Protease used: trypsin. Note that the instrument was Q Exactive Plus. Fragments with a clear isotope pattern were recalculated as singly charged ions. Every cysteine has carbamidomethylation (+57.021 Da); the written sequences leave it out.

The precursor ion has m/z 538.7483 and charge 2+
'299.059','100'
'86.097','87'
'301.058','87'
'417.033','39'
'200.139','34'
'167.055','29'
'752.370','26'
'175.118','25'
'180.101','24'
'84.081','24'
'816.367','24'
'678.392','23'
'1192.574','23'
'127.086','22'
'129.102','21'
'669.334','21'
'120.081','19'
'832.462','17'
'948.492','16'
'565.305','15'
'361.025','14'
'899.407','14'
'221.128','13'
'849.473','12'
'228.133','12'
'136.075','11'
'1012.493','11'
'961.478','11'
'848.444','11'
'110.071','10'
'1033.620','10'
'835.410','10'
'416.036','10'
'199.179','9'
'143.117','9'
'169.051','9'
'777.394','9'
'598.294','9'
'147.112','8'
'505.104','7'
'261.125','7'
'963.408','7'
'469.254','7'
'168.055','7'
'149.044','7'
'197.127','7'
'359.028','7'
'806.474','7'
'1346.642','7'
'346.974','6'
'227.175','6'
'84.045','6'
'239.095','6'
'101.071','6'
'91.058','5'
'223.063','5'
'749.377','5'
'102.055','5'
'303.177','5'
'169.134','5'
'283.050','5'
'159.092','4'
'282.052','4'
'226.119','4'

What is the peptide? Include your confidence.
IM[Oxidation]M[Oxidation]AEFFR [firm]

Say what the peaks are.
immonium L/I 86.097; y6-CH4SO 752.370; y1 175.118; y6 816.367; y5 669.334; immonium F 120.081; y7-CH4SO 899.407; y4 598.294; b2 261.125; y7 963.408; y3 469.254; b2-CH4SO 197.127; immonium E-H2O 84.045; immonium E 102.055

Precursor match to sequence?
The error is -1.0 ppm, given a calculated m/z of 538.7488.

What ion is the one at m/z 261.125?
The peak at m/z 261.125 is the ion b2, which here means the first 2 residues (IM), charge 1+.